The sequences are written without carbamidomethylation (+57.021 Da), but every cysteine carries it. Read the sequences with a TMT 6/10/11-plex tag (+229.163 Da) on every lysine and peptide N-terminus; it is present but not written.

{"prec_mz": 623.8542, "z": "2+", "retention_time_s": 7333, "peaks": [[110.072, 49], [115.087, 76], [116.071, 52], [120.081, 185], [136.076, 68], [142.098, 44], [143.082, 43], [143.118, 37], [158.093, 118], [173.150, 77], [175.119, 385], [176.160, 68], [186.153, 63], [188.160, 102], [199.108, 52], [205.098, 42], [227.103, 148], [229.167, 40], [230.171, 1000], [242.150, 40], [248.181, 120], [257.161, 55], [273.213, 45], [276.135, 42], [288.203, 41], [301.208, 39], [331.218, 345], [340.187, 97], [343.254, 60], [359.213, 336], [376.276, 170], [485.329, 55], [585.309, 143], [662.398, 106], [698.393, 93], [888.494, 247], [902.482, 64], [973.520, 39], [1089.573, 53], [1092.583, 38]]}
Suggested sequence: EPEIFGAVR, 99%
Calculated mass: 1245.6920 Da
Matched intensity: 72%
Source protein: phosphoenolpyruvate carboxykinase (ATP) (PEPCK_1, R1EG52)
Position in protein: 316-324
Organism: Emiliania huxleyi
Neutral mass: 1245.694 Da
Order not shown by the fragments: P2-E3, F5-G6
Peak assignments: imm F 120.081, y1-NH3 158.093, y1 175.119, internal-PE-CO 199.108, internal-FG 205.098, internal-PE 227.103, whole tag 230.171, y2-NH3 257.161, internal-FGA 276.135, a1 331.218, internal-PEI 340.187, b1 359.213, b3 585.309, y6 662.398, b4 698.393, y8 888.494, b6 902.482, b7 973.520

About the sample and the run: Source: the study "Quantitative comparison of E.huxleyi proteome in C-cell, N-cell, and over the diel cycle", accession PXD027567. Sample from Emiliania huxleyi. Proteolytic enzyme: trypsin. The instrument was Q Exactive HF, and the fragmentation method was HCD.